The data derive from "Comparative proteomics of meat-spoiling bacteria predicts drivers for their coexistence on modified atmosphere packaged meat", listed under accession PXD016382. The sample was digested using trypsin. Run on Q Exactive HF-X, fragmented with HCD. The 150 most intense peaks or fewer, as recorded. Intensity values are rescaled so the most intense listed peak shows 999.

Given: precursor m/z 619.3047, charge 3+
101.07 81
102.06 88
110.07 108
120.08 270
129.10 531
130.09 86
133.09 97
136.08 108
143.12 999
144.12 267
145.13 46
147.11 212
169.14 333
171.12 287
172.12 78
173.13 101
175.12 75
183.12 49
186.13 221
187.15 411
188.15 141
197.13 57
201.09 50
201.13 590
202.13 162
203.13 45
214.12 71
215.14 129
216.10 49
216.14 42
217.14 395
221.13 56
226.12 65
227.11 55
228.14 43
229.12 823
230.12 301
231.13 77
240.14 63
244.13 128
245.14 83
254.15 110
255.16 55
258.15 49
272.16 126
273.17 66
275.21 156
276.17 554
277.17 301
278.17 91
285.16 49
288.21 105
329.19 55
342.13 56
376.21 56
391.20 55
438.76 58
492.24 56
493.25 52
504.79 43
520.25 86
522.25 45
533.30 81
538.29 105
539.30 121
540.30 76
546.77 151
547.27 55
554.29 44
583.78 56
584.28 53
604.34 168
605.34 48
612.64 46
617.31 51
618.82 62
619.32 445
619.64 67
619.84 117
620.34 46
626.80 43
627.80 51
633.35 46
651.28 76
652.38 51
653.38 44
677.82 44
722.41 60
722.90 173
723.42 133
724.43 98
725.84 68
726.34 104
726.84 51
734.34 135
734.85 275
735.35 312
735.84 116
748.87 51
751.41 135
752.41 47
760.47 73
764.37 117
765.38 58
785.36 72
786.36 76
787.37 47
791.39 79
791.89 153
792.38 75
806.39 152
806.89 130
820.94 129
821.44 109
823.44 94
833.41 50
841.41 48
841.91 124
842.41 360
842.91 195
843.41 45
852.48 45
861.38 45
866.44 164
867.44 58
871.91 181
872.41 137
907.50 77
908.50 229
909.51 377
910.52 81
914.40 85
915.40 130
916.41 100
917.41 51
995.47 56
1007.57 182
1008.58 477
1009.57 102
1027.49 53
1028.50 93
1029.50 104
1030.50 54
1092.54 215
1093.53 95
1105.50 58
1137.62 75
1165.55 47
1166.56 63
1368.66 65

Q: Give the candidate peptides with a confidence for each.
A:
* IMDKFEPEDFAEEKK [near certain]

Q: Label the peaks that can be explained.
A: 102.06 [immonium E] | 120.08 [immonium F] | 129.10 [y1-18] | 130.09 [y1-17] | 147.11 [y1] | 217.14 [a2] | 258.15 [y4-18^2] | 275.21 [y2] | 376.21 [y6^2] | 533.30 [y4] | 546.77 [y9^2] | 604.34 [y5] | 605.34 [y5 isotope] | 748.87 [y12^2] | 751.41 [y6] | 752.41 [y6 isotope] | 764.37 [b6] | 806.39 [y13^2] | 806.89 [y13^2 isotope] | 866.44 [y7] | 867.44 [y7 isotope] | 871.91 [y14^2] | 872.41 [y14^2 isotope] | 995.47 [y8] | 1092.54 [y9] | 1093.53 [y9 isotope] | 1105.50 [b9] | 1368.66 [y11]

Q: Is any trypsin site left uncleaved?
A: 2, namely after K4 and K14.

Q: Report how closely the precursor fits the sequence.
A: Theoretical m/z 619.2976; mass error +11.5 ppm.